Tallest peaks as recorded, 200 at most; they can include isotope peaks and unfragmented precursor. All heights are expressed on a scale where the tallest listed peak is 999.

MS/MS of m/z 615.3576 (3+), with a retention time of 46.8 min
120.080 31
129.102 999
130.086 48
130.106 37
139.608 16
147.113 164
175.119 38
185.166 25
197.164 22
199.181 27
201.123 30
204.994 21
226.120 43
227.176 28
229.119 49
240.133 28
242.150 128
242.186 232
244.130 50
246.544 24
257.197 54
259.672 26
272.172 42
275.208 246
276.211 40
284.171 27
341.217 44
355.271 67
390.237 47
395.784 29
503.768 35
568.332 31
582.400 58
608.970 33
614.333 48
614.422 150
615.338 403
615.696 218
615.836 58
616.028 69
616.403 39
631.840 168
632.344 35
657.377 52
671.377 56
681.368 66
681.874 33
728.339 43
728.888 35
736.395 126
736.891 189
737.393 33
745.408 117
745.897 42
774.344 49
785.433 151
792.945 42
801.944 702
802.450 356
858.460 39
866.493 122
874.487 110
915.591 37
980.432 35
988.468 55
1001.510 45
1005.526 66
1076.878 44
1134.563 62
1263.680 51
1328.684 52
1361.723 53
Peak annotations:
147.113: y1
275.208: y2
390.237: y3
874.487: y7
1005.526: y8
1134.563: y9
631.840: y10^2+
1361.723: y11
681.368: y11^2+
745.408: y12^2+
801.944: y13^2+
242.186: b2
355.271: b3
582.400: b5
671.377: b11^2+
785.433: b13^2+
129.102: y1-H2O
130.086: y1-NH3
257.197: y2-H2O
736.395: y12-H2O^2+
736.891: y12-NH3^2+
792.945: y13-H2O^2+
199.181: int. LL-CO
201.123: int. LD-CO
227.176: int. LL
229.119: int. LD
242.150: int. IQ
244.130: int. DK
341.217: int. IQV
130.106: y1-H2O 13C
276.211: y2 13C
632.344: y10^2+ 13C
681.874: y11^2+ 13C
737.393: y12-NH3^2+ 13C
802.450: y13^2+ 13C
Top hit: LKIQVKEMEELLDKK
P(correct): 99%
Modified residues: none | Cleavages seen: 11 of 14 | Source protein: Coiled-coil domain-containing protein 102B (CCDC102B, Q68D86) | Residues: 383-397

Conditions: The sample is from Homo sapiens. The enzyme used for digestion was trypsin. Fragmentation: HCD.